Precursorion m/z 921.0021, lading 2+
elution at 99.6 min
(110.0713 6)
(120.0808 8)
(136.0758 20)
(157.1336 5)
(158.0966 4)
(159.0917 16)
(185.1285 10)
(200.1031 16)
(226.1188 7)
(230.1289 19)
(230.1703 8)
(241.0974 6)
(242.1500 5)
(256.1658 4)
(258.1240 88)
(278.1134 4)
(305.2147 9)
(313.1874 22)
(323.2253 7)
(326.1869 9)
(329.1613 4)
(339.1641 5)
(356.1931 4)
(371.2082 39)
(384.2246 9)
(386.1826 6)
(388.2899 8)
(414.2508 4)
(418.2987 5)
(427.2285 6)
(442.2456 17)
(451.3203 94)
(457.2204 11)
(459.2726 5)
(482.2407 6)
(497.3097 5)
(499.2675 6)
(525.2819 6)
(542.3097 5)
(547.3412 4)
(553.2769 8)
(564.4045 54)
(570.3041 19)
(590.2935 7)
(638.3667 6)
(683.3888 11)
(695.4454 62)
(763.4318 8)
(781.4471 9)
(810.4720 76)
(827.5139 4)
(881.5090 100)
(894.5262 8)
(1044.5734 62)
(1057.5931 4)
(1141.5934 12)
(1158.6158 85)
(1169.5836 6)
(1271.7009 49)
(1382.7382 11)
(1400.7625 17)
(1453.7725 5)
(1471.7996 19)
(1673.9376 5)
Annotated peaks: 451.3203 y1, 564.4045 y2, 695.4454 y3, 810.4720 y4, 881.5090 y5, 1044.5734 y6, 1158.6158 y7, 1271.7009 y8, 258.1240 b2, 371.2082 b3, 442.2456 b4, 570.3041 b5, 683.3888 b6, 1141.5934 y7-NH3, 1382.7382 y9-NH3, 1453.7725 y10-NH3, 553.2769 b5-NH3, 230.1289 a2, 414.2508 a4, 542.3097 a5, 157.1336 internal-AI-CO, 185.1285 internal-AI, 200.1031 internal-AQ, 242.1500 internal-QL, 256.1658 internal-AIA, 278.1134 internal-NY, 313.1874 internal-IAQ, 356.1931 internal-QLN, 384.2246 internal-AIAQ, 427.2285 internal-AQLN, 136.0758 imm Y, 159.0917 imm W, 305.2147 tag ion
Candidate: WAIAQLNYADMLK[TMTpro] 0.99
Mods: a TMTpro tag on K13; Molecular formula: C79[13C]7H134N18[15N]2O22S; Intensity explained: 81%; Cleavages seen: 11 of 12; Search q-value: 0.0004; Neutral mass: 1839.990 Da; Stretches of unproven order: W1-A2

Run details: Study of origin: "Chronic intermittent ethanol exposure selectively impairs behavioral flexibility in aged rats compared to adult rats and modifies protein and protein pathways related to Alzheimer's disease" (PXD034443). Organism of origin: Rattus norvegicus. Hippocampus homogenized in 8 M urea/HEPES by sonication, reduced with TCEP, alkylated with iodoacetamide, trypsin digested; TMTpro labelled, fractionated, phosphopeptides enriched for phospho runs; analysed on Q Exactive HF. Recorded for this sample: material: hippocampus; time: young adult (8 weeks old at start); tmt mix: ethanol gavage and water gavage rats; fraction: 8. Peptides were generated by digestion with trypsin. MS/MS acquired on Q Exactive HF.